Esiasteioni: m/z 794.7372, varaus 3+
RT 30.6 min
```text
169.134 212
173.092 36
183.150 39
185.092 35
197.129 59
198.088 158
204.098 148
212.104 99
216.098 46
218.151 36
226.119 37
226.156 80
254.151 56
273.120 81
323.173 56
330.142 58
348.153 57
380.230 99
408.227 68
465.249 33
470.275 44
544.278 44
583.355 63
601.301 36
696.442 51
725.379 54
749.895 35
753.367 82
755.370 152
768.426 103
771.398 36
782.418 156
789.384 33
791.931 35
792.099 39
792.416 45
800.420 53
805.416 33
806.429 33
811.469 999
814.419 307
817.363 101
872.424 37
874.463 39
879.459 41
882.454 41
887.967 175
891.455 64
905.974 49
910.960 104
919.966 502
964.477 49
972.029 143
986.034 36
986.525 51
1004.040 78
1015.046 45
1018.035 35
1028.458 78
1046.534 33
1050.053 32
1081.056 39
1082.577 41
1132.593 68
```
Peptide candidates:
  RLAELLDPWRM[+15.9949]TEPGGPVGSAGG | secure
Molecular formula: C103H164N30O33S
Theoretical neutral mass: 2381.1798 Da
Precursor error: +4.2 ppm
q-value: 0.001
From protein: Fumarate hydratase class II (fumC, A0A0K2GC26)
Location: 463-485
Fragment ions:
204.098 y3+ +AGG
348.153 y5+ +GS
544.278 y7+ +PV
601.301 y8+ +G
755.370 y10+ +PG
470.275 b4+
583.355 b5+ +L
696.442 b6+ +L
811.469 b7+ +D
749.895 b12++
814.419 b13++ +E
891.455 b15++ +PG
919.966 b16++ +G
1018.035 b18++ +PV
1046.534 b19++ +G
273.120 y4-H2O+
330.142 y5-H2O+
805.416 b13-H2O++
882.454 b15-H2O++
910.960 b16-H2O++
1081.056 b20-H2O++
169.134 int(PV-CO)
197.129 int(PV)
198.088 int(GSA-H2O)
212.104 int(PGG)
216.098 int(GSA)
254.151 int(GPV)
408.227 int(PGGPV)
465.249 int(PGGPVG)
817.363 int(PWRM[+15.9949]TE)

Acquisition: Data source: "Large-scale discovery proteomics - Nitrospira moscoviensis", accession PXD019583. The origin of the sample is Nitrospira moscoviensis. Protein digestion was performed with trypsin. Instrument = Q Exactive.